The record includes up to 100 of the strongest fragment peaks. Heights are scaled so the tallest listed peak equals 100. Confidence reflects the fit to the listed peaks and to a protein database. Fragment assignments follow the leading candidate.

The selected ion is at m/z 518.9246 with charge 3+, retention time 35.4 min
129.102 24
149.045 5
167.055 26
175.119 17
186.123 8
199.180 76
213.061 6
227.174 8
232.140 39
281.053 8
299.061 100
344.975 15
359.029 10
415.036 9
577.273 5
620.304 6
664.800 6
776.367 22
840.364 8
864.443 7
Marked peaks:
a2 199.18
y2 232.14
y7-CH4SO 776.37
y1 175.12
b2 227.17
y7 840.36
y12++ 664.80
y5-CH4SO 577.27
ID: LIDSTGKAQM[+15.9949]FDGR
Estimated confidence: probable
Could also be: none found
Modifications: oxidation on M10; Mass error: +0.8 ppm; Precursor neutral mass: 1553.752 Da; Residues the ladder does not order: D3-K7, A8-D12

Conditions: Sample: Microbacterium sp. Proteins separated briefly by SDS-PAGE, excised as polyacrylamide bands, trypsin-digested; peptides analysed by nanoLC-MS/MS on a Q Exactive HF with a 180-min gradient. Sample conditions: strain: Viu2A. Digest: trypsin. Note that the instrument was Q Exactive HF.